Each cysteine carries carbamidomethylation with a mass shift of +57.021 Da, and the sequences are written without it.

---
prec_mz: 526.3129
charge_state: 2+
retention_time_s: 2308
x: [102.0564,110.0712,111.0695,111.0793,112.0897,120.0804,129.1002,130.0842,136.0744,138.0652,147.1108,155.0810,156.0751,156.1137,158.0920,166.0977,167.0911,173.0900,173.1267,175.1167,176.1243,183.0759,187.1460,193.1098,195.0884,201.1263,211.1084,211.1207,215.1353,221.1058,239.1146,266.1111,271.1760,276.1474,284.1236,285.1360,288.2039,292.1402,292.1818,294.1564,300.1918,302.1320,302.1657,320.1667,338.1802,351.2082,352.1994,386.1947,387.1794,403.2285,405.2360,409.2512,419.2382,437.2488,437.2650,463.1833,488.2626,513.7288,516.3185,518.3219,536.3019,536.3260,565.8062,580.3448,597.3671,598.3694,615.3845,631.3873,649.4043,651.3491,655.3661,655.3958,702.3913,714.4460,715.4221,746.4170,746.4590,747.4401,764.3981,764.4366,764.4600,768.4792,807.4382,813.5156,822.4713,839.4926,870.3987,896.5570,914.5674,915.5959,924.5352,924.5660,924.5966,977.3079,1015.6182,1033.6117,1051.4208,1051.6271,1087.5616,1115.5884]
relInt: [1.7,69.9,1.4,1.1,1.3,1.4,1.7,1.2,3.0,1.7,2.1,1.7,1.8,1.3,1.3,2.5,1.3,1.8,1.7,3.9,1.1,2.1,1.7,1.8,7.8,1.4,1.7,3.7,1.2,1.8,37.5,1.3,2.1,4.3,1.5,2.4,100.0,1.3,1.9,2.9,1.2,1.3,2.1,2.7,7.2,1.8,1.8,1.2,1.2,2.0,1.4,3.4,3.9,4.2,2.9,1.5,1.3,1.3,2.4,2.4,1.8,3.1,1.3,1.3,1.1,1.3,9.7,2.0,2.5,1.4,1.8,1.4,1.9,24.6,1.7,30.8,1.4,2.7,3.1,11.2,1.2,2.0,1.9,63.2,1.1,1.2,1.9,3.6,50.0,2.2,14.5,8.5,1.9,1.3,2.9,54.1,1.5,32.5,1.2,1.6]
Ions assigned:
175.12,y1
288.20,y2
403.23,y3
516.32,y4
615.38,y5
714.45,y6
813.52,y7
914.57,y8
239.11,b2
338.18,b3
437.25,b4
536.33,b5
649.40,b6
764.44,b7
158.09,y1-NH3
271.18,y2-NH3
597.37,y5-H2O
896.56,y8-H2O
221.11,b2-H2O
320.17,b3-H2O
419.24,b4-H2O
631.39,b6-H2O
746.42,b7-H2O
211.12,a2
1051.63,parent
300.19,internal TVV
110.07,Imm-H
Best match: HTVVVLDLR
Match confidence: 0.99
PTMs: none; Theoretical neutral mass: 1050.6186 Da; Error: -7.0 ppm; Matched intensity: 70%; Bond coverage: 8 of 8; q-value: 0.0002

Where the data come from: Organisms in this study: Pan troglodytes and Pongo pygmaeus. Sample details: material: seminal plasma. For digestion, trypsin was used. Instrument of acquisition: Orbitrap Fusion.